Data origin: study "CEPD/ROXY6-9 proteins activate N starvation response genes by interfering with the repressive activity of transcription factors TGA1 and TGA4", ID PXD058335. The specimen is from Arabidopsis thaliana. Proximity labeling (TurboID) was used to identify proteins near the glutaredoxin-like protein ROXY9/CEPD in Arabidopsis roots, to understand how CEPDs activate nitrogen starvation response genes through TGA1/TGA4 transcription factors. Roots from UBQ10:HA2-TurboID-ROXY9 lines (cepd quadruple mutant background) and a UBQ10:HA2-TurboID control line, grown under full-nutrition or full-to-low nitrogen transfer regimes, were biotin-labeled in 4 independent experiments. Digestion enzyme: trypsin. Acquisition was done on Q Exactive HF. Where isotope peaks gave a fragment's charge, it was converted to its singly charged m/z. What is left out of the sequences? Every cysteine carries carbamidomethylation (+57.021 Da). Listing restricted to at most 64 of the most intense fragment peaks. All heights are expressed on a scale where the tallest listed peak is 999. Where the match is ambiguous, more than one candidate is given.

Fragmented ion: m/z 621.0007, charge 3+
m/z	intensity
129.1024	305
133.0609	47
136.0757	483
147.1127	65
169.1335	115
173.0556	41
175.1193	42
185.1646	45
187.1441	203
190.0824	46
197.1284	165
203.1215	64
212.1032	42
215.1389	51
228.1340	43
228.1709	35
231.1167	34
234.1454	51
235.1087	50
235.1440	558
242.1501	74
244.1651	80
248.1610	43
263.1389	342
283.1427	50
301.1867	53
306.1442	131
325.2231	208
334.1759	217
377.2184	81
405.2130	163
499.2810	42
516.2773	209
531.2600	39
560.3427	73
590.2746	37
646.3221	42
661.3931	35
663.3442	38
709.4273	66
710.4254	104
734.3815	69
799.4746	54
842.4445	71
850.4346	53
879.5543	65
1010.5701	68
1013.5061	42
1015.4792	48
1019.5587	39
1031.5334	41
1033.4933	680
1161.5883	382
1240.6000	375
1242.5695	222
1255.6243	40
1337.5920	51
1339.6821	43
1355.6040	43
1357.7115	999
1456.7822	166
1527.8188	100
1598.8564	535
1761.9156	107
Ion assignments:
* 129.1024 = y1-H2O
* 136.0757 = imm Y
* 147.1127 = y1
* 169.1335 = int(VP-CO)
* 197.1284 = int(VP)
* 212.1032 = int(PN)
* 228.1709 = int(VK)
* 234.1454 = y2
* 235.1087 = int(YA)
* 235.1440 = a2
* 242.1501 = int(AAV)
* 263.1389 = b2
* 306.1442 = int(YAA)
* 325.2231 = int(PVK)
* 334.1759 = b3
* 377.2184 = a4
* 405.2130 = b4
* 516.2773 = y5
* 646.3221 = y6-NH3
* 663.3442 = y6
* 734.3815 = y7
* 1015.4792 = y10-H2O
* 1033.4933 = y10
* 1161.5883 = y11
* 1357.7115 = y13
* 1456.7822 = y14
* 1527.8188 = y15
* 1598.8564 = y16
* 1761.9156 = y17
Best hit: VYAAVPVKPSDAFPNASK
Reliability: 99%
Close rivals: none in contention
Modifications: none | Elemental formula: C86H133N21O25 | Calculated monoisotopic mass: 1859.9781 Da | Share of listed intensity explained: 73% | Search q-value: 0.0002 | Residues whose order the peaks leave open: P6-V7, P9-D11, P14-A16